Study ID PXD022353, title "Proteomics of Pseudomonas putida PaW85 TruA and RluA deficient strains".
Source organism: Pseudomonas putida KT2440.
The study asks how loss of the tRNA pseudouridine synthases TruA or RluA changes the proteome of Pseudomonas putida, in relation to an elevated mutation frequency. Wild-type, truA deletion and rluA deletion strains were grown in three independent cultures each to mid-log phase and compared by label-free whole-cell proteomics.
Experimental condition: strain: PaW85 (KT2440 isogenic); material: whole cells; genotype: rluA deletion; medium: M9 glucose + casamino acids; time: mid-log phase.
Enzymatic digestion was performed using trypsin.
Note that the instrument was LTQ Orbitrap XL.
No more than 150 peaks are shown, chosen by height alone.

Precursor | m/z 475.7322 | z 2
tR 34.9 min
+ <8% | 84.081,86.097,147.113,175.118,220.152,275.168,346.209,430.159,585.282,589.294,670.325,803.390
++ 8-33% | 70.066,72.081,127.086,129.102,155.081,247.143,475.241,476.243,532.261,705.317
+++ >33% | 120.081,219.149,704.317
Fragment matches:
y1: 147.113
y2: 275.168
y3: 346.209
y5: 589.294
y6: 704.317
y7: 803.390
b2: 247.143
y1-H2O: 129.102
a2: 219.149
internal DQDA: 430.159
immonium V: 72.081
immonium K-NH3: 84.081
immonium F: 120.081
a2 iso1: 220.152
y6 iso1: 705.317
Suggested sequence: FVDQDAQK
Match probability: 99%
Also possible: none
Modified residues: none
Molecular formula: C41H63N11O15
Calculated monoisotopic mass: 949.4505 Da
Error: -0.7 ppm
Matched intensity: 70%
Backbone bonds with an ion: 6 of 7
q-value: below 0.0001